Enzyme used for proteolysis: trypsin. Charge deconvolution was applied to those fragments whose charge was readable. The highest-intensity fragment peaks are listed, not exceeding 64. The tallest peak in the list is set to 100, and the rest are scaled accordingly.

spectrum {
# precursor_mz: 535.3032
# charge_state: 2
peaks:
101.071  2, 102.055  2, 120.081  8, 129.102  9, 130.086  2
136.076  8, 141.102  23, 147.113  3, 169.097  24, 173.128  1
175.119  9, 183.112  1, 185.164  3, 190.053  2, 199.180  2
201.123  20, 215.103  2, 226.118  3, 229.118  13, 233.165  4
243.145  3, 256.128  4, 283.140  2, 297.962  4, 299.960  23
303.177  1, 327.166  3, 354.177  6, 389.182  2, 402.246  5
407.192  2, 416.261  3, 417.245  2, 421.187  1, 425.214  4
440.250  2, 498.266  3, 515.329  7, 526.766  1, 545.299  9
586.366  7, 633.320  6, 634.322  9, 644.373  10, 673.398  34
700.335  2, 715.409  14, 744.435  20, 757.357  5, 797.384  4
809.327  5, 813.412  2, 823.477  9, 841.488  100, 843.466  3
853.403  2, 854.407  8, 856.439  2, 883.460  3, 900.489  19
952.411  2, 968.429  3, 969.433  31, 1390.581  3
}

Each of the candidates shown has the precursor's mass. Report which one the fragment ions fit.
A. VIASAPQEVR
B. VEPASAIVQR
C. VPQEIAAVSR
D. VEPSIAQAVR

The answer is B. Counting the matched b and y ions gives 1 for A, 9 for B, 1 for C and 4 for D.

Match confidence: near certain
Identified fragments: y8 = 841.488; y6 = 673.398; internal-PA = 169.097; internal-PA-CO = 141.102; a2 = 201.123; y7 = 744.435; b2 = 229.118; y8-H2O = 823.477; y1 = 175.119; y5 = 586.366; y4 = 515.329; y3 = 402.246; internal-PAS = 256.128; internal-PASA = 327.166; immonium E = 102.055; internal-PASAI = 440.250; immonium Q = 101.071; y2 = 303.177